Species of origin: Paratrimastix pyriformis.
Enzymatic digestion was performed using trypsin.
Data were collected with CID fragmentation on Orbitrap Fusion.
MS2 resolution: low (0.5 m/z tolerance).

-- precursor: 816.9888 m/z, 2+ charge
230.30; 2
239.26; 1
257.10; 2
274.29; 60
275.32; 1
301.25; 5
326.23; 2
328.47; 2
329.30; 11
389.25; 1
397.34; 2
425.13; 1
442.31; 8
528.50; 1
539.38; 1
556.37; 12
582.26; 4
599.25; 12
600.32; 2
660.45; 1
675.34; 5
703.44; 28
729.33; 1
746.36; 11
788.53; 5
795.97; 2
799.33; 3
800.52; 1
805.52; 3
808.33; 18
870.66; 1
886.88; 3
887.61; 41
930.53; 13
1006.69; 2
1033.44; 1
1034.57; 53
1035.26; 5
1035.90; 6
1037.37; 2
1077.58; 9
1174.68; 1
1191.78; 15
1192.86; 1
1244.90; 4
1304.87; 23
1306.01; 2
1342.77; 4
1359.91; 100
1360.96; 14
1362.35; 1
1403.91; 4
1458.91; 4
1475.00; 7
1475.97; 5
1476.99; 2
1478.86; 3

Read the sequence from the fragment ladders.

The neutral mass calculated from the precursor m/z 816.9888 and charge 2+ is 1631.963 Da.

Start at 19.018 (water plus a proton) and follow the y series from the C-terminus:
y2 274.29: +255.27 = possibly R + V
y3 389.25: +114.96 = D
y5 599.25: +210.00 = possibly L/I + P
y6 746.36: +147.11 = F
y8 930.53: +184.17 = possibly A + L/I, or P + S
y9 1077.58: +147.05 = F
y10 1191.78: +114.20 = N
y11 1304.87: +113.09 = L/I
Last y ion to whole peptide (MH+): 328.10 = V with the terminal +229.16

Stepping through the b ions from the N-terminus, beginning from a proton (1.007):
b1 329.30: +328.29 = V with the terminal +229.16
b2 442.31: +113.01 = L/I
b3 556.37: +114.06 = N
b4 703.44: +147.07 = F
b6 887.61: +184.17 = possibly A + L/I, or P + S
b7 1034.57: +146.96 = F
b9 1244.90: +210.33 = possibly L/I + P
b10 1359.91: +115.01 = D
b11 1458.91: +99.00 = V
Delta (MH+ - H2O - last b): 156.05 = R

Partial sequence: [+229.1629]-VLNF(184.17 Da)F(210.33 Da)DVR. Each L may be isoleucine.

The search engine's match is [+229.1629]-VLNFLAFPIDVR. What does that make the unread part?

The gap of 184.17 is LA, calculated 184.121.
The gap of 210.33 is PI, calculated 210.137.
The whole peptide comes to 1631.960 Da, against 1631.963 measured.

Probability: 99%
Assignments: 274.29 y2 | 301.25 a1 | 329.30 b1 | 389.25 y3 | 442.31 b2 | 556.37 b3 | 582.26 y5-NH3 | 599.25 y5 | 600.32 y5 iso1 | 675.34 a4 | 703.44 b4 | 746.36 y6 | 788.53 a5 | 808.33 prec-H2O(2+) | 887.61 b6 | 930.53 y8 | 1006.69 a7 | 1034.57 b7 | 1077.58 y9 | 1191.78 y10 | 1192.86 y10 iso1 | 1244.90 b9 | 1304.87 y11 | 1306.01 y11 iso1 | 1342.77 b10-NH3 | 1359.91 b10 | 1360.96 b10 iso1 | 1458.91 b11